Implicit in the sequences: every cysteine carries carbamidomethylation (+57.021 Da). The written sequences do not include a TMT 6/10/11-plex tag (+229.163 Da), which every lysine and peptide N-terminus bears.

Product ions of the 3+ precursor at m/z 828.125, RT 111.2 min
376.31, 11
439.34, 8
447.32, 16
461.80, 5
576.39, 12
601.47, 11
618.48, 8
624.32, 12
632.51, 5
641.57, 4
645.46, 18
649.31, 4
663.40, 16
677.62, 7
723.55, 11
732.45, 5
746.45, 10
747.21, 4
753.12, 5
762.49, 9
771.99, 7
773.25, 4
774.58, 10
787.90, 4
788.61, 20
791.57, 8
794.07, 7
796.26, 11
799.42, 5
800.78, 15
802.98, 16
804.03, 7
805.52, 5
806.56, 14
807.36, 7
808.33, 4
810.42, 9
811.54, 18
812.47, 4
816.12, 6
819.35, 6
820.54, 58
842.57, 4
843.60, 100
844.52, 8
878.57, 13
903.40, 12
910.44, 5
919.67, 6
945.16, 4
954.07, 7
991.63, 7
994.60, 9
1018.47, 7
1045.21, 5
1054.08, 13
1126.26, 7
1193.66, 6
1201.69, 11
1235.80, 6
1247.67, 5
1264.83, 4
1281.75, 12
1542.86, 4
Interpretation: SLSQPTPPPM[Oxidation]PILSQSEAK (very strong)
PTMs: oxidation on M10
Elemental formula: C104[13C]8H186N24[15N]2O34S
Calculated mass: 2481.3555 Da
Intensity explained: 61%
Observed mass: 2481.353 Da
Matched peaks: 376.31 -> y1; 447.32 -> y2; 576.39 -> y3; 601.47 -> y9(2+); 632.51 -> b10-18(2+); 641.57 -> b10(2+); 645.46 -> b4; 663.40 -> y4; 723.55 -> y11(2+); 746.45 -> b12(2+); 771.99 -> y12(2+); 791.57 -> y5; 794.07 -> b13-18(2+); 802.98 -> b13(2+); 811.54 -> y13-18(2+); 820.54 -> y13(2+); 843.60 -> b6; 844.52 -> b6 isotope; 878.57 -> y6; 919.67 -> y15(2+); 945.16 -> b16-18(2+); 954.07 -> b16(2+); 991.63 -> y7; 1045.21 -> b18-18(2+); 1054.08 -> b18(2+); 1201.69 -> y9; 1281.75 -> b10; 1542.86 -> y12

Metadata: The sample is from Homo sapiens. The peptides result from digestion with trypsin. The mass spectrometer used was Orbitrap Fusion Lumos, with CID as the fragmentation method. Fragment masses are of low resolution, good to about 0.5 m/z.